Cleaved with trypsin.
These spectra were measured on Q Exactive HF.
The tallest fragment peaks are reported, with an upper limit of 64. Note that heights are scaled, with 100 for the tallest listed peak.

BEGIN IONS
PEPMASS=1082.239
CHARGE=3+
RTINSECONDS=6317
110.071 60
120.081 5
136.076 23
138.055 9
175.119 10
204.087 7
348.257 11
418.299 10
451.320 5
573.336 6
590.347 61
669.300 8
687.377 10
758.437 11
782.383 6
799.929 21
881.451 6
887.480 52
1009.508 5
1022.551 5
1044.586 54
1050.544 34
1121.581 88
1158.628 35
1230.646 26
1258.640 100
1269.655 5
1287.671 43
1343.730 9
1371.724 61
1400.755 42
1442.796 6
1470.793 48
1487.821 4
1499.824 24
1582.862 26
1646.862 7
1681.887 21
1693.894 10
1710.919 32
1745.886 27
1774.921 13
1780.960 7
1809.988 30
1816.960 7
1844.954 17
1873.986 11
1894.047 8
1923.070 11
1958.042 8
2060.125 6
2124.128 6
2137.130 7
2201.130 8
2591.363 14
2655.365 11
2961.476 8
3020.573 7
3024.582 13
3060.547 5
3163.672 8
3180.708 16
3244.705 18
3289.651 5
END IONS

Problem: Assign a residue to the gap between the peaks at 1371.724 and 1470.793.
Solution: Spacing 99.069 -> valine (V), residue mass 99.068.

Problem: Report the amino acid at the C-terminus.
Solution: The residue is arginine (R).

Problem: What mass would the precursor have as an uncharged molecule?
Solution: 3243.695 Da, which is the difference m/z − 1.00728 multiplied by 3.

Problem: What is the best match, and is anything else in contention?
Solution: (+304.21)-LGDPAEYAHLVQM(+15.99)VIENPFLNGEVIR - very high, 99%

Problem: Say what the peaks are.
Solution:
1258.640,b9
1121.581,b8
1371.724,b10
590.347,b3
110.071,immonium H
1044.586,y9
887.480,b6
1470.793,b11
1287.671,y11
1400.755,y12
1158.628,y10
1050.544,b7
1710.919,y15-CH4SO
1809.988,y16-CH4SO
1745.886,b13
1582.862,y14-CH4SO
1230.646,a9
1499.824,y13
136.076,immonium Y
799.929,b12++
1681.887,b13-CH4SO
3244.705,precursor
1844.954,b14
2591.363,y23-CH4SO
1774.921,y15
758.437,b5
2655.365,y23
1923.070,y17-CH4SO
1873.986,y16
175.119,y1
687.377,y6
418.299,b1
1343.730,a10
1894.047,b15-CH4SO
2201.130,b17
1958.042,b15
669.300,internal PAEYAH
1816.960,a14
2137.130,b17-CH4SO
1646.862,y14
1780.960,b14-CH4SO
1442.796,a11
573.336,y5
2060.125,y18-CH4SO
2124.128,y18
1269.655,y11-H2O
120.081,immonium F
1022.551,a7